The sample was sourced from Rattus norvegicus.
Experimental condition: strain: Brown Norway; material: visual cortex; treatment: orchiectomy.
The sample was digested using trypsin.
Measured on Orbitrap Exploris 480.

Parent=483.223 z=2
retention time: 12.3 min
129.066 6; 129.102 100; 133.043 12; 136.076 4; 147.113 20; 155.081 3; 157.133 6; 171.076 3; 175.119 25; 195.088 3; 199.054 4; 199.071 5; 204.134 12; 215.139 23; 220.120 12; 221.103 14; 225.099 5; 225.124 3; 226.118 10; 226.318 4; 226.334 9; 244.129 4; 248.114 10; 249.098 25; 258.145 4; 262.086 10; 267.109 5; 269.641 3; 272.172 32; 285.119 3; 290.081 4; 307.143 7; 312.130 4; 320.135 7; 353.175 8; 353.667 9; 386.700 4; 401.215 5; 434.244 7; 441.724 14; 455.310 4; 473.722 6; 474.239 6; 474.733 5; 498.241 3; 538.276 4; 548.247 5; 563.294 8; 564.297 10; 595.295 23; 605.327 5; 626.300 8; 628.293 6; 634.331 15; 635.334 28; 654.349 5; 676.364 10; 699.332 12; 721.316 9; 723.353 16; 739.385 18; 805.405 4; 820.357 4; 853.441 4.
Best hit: C(cam)EASNTVGK
Assignment confidence: 0.90
Modifications: carbamidomethylation on C1
Elemental formula: C37H64N12O16S
Monoisotopic mass: 964.4284 Da
Matched intensity: 27%
Ion assignments:
- 129.102: y1-H2O+
- 147.113: y1+
- 133.043: a1+
- 204.134: y2+
- 262.086: a2+
- 676.364: y7+
- 605.327: y6+
- 805.405: y8+
- 290.081: b2+